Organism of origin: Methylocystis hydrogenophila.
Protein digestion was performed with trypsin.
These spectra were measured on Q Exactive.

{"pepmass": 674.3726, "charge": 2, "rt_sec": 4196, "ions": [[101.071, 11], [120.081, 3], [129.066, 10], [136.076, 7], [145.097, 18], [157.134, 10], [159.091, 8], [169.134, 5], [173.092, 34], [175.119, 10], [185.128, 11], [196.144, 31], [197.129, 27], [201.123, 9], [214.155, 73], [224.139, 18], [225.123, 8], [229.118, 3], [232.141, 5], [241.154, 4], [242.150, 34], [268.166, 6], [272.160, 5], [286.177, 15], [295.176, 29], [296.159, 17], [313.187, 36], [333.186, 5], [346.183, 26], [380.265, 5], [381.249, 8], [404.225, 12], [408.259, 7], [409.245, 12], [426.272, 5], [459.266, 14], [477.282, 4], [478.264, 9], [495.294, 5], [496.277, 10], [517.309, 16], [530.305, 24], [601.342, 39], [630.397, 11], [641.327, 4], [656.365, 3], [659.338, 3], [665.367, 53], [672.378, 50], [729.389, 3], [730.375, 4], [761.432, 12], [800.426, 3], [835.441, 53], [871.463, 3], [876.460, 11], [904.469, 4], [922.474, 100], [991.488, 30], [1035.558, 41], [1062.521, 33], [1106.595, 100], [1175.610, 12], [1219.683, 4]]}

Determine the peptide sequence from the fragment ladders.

Taking the precursor at m/z 674.3726 with its charge of 2+, we get a neutral mass of 1346.731 Da.

y series read C-terminus first; origin at water plus a proton (19.018):
y1 175.119: +156.101 = R
y2 232.141: +57.022 = G
y ion 346.183: +114.042 = tentatively N, or G + G
y ion 459.266: +113.083 = L/I
y ion 530.305: +71.039 = A
y ion 601.342: +71.037 = A
y ion 672.378: +71.036 = A
y ion 835.441: +163.063 = Y
y ion 922.474: +87.033 = S
y ion 1035.558: +113.084 = L/I
y ion 1106.595: +71.037 = A
y ion 1219.683: +113.088 = L/I
What is left from the last y ion to MH+: 128.05 = Q

b-ion ladder, read starting at the N-terminus, from a single proton (1.007):
b2 242.150: +241.143 = a gap consistent with L/I + Q
b3 313.187: +71.037 = A
b4 426.272: +113.085 = L/I

From these steps alone: QLALSYAAAL<gap 114.042>GR. Leu and Ile weigh the same, so both are written L.

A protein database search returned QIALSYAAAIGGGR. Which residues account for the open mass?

- GG: calculated 114.043, observed 114.042
Calculated mass 1346.731 Da; observed 1346.731 Da.

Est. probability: 99%
Fragment matches:
1106.595: y12
922.474: y10
214.155: a2
835.441: y9
665.367: precursor-H2O 2+
672.378: y8
1035.558: y11
601.342: y7
313.187: b3
242.150: b2
295.176: b3-H2O
346.183: y4
530.305: y6
224.139: b2-H2O
296.159: b3-NH3
459.266: y5
409.245: b4-NH3
185.128: IA internal
101.071: a1
175.119: y1
157.134: IA-CO internal
496.277: b5-NH3
201.123: LS internal
225.123: b2-NH3
136.076: imm Y
408.259: b4-H2O
232.141: y2
426.272: b4
495.294: b5-H2O
272.160: ALS internal
730.375: b7-NH3
1219.683: y13
904.469: y10-H2O
729.389: b7-H2O
800.426: b8-H2O
871.463: b9-H2O
659.338: b6-NH3